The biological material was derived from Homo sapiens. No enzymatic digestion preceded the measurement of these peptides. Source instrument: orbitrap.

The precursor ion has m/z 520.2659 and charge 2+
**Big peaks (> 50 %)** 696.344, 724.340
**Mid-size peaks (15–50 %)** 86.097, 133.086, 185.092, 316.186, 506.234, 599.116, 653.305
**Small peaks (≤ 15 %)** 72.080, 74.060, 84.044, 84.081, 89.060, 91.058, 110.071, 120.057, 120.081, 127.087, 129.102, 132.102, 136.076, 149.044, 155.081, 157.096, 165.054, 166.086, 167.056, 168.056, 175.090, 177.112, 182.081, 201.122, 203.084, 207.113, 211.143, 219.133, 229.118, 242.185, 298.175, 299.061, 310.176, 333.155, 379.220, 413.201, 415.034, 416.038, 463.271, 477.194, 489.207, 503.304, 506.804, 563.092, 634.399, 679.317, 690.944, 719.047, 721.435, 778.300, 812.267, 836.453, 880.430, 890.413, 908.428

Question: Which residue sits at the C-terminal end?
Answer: The residue is leucine or isoleucine (L/I).

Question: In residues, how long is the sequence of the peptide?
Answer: 9 residues long.

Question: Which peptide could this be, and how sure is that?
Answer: {"RYADFAPSL": "99%"}

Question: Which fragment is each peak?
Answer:
- 132.102: y1 +L
- 219.133: y2 +S
- 316.186: y3 +P
- 506.234: b4
- 653.305: b5 +F
- 724.340: b6 +A
- 908.428: b8 +PS
- 201.122: y2-H2O
- 298.175: y3-H2O
- 489.207: b4-NH3
- 890.413: b8-H2O
- 696.344: a6
- 880.430: a8
- 157.096: internal PS-CO
- 185.092: internal PS
- 86.097: L/I immonium
- 120.081: F immonium
- 136.076: Y immonium

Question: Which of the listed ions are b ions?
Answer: b4, b5, b6 and b8.

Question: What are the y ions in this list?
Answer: y1, y2 and y3.